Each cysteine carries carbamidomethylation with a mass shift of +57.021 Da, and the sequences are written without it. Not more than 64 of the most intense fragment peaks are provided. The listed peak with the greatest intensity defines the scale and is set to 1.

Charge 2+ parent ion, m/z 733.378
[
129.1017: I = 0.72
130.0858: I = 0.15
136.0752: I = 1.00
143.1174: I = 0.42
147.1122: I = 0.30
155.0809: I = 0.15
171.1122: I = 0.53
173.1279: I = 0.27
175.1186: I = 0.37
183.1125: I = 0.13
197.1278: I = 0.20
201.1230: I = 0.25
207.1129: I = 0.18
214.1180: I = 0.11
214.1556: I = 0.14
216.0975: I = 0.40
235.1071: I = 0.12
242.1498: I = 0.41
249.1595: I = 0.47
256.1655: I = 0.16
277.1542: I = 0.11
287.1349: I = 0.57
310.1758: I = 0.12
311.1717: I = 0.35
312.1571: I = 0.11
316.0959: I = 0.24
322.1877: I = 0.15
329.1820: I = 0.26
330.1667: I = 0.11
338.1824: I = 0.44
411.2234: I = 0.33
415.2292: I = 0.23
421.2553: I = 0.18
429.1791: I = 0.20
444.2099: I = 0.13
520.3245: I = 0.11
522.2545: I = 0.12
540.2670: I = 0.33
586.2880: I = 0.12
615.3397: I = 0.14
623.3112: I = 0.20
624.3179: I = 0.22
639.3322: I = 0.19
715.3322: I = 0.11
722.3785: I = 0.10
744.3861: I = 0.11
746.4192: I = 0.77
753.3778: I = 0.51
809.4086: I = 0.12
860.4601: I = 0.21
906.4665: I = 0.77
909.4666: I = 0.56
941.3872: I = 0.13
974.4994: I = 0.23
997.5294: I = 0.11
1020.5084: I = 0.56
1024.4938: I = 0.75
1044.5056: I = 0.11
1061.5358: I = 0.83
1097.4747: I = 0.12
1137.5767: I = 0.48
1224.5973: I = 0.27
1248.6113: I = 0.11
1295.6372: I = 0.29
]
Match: no reliable match

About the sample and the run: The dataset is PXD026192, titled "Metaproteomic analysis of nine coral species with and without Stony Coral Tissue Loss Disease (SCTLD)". Recorded for this sample: organism: Meandrina meandrites; material: coral nubbin (tissue with skeleton). Proteins were subjected to digestion with trypsin. MS instrument: Orbitrap Fusion Lumos.